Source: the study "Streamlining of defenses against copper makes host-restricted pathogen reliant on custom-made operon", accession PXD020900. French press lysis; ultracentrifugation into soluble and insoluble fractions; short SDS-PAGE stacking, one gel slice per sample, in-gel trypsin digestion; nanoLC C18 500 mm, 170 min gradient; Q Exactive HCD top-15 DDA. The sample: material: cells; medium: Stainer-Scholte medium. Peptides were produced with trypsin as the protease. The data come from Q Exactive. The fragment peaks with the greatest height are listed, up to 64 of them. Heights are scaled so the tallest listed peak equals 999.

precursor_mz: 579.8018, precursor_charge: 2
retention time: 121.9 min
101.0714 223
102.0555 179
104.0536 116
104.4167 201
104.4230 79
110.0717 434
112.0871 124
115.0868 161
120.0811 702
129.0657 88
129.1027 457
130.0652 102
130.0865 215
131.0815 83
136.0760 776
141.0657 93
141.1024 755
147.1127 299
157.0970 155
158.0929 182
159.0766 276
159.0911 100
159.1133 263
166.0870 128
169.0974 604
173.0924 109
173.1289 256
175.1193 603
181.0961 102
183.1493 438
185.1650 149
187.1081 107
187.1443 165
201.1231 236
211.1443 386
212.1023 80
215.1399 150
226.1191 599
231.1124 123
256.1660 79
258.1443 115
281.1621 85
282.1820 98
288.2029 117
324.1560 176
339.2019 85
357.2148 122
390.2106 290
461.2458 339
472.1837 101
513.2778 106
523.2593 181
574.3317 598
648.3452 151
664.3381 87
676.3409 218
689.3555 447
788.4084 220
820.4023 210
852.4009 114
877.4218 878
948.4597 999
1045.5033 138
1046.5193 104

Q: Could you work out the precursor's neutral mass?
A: With 1.00728 as the proton mass, (m/z − 1.00728) × 2 = 1157.589 Da.

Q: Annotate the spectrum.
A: imm M at 104.0536 | imm R-NH3 at 112.0871 | y1-NH3 at 158.0929 | y1 at 175.1193 | a2 at 183.1493 | b2 at 211.1443 | internal-PAG at 226.1191 | b3 at 282.1820 | b4 at 339.2019 | y4 at 390.2106 | y5 at 461.2458 | internal-PAGMD at 472.1837 | y11++ at 523.2593 | y6 at 574.3317 | y7 at 689.3555 | y8 at 820.4023 | y9 at 877.4218 | y10 at 948.4597 | y11 at 1045.5033

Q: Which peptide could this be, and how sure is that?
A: LPAGMDLAGTGR, probability 0.99

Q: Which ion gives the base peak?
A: The ion at m/z 948.4597 is y10, corresponding to the last 10 residues (AGMDLAGTGR), charge 1+.